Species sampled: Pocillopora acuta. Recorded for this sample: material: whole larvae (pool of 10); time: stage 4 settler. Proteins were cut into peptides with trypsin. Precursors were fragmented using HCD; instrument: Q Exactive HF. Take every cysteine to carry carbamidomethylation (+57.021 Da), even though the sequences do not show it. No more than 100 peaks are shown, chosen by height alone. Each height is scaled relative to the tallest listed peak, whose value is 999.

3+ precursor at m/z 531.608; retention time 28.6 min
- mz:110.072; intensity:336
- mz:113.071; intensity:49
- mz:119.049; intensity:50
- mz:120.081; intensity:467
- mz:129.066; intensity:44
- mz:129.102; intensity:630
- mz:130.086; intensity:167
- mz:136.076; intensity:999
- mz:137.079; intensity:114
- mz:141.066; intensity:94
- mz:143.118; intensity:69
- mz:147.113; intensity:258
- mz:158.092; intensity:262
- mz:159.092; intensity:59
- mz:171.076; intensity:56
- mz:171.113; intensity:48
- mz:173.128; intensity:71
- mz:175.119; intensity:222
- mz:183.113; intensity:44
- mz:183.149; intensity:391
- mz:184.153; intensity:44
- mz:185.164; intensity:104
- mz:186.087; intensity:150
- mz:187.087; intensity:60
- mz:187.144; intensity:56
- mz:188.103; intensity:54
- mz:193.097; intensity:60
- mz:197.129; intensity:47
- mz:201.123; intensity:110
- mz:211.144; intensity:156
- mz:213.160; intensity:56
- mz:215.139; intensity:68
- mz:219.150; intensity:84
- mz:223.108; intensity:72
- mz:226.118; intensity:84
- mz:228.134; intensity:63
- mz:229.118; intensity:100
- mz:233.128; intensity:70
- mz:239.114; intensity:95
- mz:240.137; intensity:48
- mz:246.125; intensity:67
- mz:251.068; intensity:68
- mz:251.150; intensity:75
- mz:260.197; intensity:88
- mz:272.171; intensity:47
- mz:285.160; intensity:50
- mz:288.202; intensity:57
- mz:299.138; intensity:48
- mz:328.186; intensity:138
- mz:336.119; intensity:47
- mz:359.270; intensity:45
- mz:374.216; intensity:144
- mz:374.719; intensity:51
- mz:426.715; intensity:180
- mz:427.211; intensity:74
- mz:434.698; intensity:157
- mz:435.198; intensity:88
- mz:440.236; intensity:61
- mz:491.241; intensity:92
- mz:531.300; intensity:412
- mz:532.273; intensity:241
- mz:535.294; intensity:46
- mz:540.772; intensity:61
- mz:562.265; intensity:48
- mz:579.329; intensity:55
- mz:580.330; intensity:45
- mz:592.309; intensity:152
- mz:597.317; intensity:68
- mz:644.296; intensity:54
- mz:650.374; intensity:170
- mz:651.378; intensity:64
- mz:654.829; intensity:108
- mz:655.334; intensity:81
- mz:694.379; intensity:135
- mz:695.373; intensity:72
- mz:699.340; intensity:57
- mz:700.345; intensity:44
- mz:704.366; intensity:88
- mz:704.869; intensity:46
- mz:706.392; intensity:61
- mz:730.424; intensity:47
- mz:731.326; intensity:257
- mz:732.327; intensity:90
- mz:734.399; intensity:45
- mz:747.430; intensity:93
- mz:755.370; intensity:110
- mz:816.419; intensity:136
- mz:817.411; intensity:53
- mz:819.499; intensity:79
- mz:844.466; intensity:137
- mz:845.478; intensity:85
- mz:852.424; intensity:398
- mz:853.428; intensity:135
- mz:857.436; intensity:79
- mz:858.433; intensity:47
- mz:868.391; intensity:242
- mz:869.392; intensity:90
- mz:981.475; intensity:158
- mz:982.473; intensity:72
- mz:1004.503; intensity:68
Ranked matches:
1. NAVDLVLHSEENPR [99%]
Chemical formula: C67H109N21O24 | Monoisotopic mass: 1591.7954 Da | Share of listed intensity explained: 25% | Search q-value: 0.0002 | Protein match: Large proline-rich protein BAG6 (PMEA_00010947, A0AAU9VM23) | Position in protein: 866-879 | Precursor neutral mass: 1591.802 Da | Order not fixed by the main ion series: N1-A2, E10-N12
Annotation: y1+ (175.119); y2+ (272.171); y5+ (644.296); y6+ (731.326); y7+ (868.391); y7++ (434.698); y8+ (981.475); y8++ (491.241); y9++ (540.772); y10++ (597.317); y11++ (654.829); y12++ (704.366); b2+ (186.087); b8-H2O+ (844.466); a2+ (158.092); int VDL (328.186); imm H (110.072); y7++ 13C (435.198); y11++ 13C (655.334); y12++ 13C (704.869); y6+ 13C (732.327); y7+ 13C (869.392); y8+ 13C (982.473)